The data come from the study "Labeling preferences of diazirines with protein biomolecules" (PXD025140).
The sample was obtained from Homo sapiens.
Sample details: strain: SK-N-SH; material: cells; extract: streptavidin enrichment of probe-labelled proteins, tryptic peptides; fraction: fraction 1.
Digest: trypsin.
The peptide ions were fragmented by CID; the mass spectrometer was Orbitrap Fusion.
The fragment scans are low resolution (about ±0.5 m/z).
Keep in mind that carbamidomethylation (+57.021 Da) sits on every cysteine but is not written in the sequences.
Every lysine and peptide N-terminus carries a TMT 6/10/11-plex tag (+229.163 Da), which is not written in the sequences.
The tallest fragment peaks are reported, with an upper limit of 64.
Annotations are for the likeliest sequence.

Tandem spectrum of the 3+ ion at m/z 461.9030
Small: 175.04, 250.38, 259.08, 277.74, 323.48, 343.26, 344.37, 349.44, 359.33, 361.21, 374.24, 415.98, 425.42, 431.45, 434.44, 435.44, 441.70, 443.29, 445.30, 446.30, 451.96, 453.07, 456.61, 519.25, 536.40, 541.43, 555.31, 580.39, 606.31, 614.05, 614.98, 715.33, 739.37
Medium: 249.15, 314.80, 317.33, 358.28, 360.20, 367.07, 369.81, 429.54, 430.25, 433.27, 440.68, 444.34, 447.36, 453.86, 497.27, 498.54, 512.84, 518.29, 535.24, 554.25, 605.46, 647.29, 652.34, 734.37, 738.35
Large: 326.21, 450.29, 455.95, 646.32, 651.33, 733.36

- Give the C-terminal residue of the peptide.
  Arginine (R)

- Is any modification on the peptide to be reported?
  No, nothing to report.

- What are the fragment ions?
  175.04 y1 +R, 360.20 y3 +GQ, 497.27 y4 +H, 249.15 y4^2, 554.25 y5 +G, 651.33 y6 +P, 326.21 y6^2, 738.35 y7 +S, 369.81 y7^2, 374.24 b2 +SG, 518.29 b4 +SG, 646.32 b5 +Q, 733.36 b6 +S, 444.34 b8^2 +PG, 512.84 b9^2 +H, 541.43 b10^2 +G, 605.46 b11^2 +Q, 443.29 b3-H2O, 715.33 b6-H2O, 358.28 b6-H2O^2, 433.27 a3, 317.33 b1 or y6-H2O^2, 455.95 parent-H2O^3, 361.21 y3 13C, 519.25 b4 13C, 555.31 y5 13C, 647.29 b5 13C, 652.34 y6 13C, 734.37 b6 13C, 739.37 y7 13C

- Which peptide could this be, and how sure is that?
  SGSGQSPGHGQR, very high